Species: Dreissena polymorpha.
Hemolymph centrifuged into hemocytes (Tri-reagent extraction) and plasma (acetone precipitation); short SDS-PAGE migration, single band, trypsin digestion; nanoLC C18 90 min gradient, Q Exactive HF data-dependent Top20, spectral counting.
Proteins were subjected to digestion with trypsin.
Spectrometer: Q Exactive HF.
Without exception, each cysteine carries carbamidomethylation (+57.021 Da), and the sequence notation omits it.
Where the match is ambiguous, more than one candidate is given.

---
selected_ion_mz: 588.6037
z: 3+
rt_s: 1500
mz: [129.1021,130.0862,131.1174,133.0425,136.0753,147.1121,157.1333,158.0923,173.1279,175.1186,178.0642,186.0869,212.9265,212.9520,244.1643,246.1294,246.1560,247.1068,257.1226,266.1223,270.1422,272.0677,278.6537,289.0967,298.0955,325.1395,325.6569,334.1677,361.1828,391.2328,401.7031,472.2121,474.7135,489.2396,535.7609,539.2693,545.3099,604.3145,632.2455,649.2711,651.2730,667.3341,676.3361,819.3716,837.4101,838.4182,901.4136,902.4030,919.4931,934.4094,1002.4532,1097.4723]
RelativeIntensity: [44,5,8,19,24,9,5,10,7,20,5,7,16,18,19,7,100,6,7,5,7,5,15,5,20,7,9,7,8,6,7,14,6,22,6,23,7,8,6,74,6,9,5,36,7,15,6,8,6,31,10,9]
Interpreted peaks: imm(C(cam)) 133.04; imm(Y) 136.08; y(1)-NH3 158.09; y(1) 175.12; y(2) 246.16; HQ internal 266.12; b(4)(2+) 270.14; CQ internal 289.10; CH internal 298.10; y(5)(2+) 325.14; b(5)-NH3(2+) 325.66; b(5)(2+) 334.17; y(3) 361.18; y(4)-NH3 472.21; y(4) 489.24; b(4) 539.27; y(5)-NH3 632.25; y(5) 649.27; b(5) 667.33; y(7) 819.37; y(8) 934.41; b(8) 1002.45; y(9) 1097.47
Match: KLCHQYDGICQDAR, probability 99%
Precursor mass error: +0.8 ppm | Intensity explained: 63% | Bond coverage: 10 of 13 | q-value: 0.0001 | Measured neutral mass: 1762.789 Da | Stretches of unproven order: K1-H4